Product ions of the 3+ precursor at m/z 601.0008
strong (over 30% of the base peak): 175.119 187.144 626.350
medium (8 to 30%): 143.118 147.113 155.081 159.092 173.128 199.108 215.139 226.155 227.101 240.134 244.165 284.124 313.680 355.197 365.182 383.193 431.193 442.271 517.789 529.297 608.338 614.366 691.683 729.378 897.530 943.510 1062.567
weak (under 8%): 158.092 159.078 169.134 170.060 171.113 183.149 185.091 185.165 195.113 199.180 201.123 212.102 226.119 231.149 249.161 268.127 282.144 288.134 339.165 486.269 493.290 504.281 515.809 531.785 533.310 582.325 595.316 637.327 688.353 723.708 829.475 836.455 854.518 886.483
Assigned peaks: 147.113 -> y1, 226.155 -> y2-H2O, 244.165 -> y2, 282.144 -> int PPS, 284.124 -> int PEG, 313.680 -> y6^2, 383.193 -> int VPEG, 431.193 -> int PEGF, 504.281 -> int FEKV, 529.297 -> y5, 531.785 -> b9^2, 533.310 -> b4, 608.338 -> y6-H2O, 614.366 -> b5-H2O, 626.350 -> y6, 1062.567 -> b9
Proposed sequence: KFEKVPEGFIPPSTPK
Reliability: highly likely, 90%
Mods: none
Elemental formula: C86H133N19O23
Theoretical neutral mass: 1799.9822 Da
Precursor error: -0.9 ppm
Protein match: Beta-galactosidase (GLB1, A0A3Q2KUG6)
Residues: 355-370
Precursor neutral mass: 1799.981 Da

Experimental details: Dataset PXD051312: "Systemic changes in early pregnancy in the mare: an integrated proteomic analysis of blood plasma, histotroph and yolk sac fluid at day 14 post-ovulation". The sample was prepared from Equus caballus. Proteolytic enzyme: trypsin. Tandem mass spectra were obtained by HCD.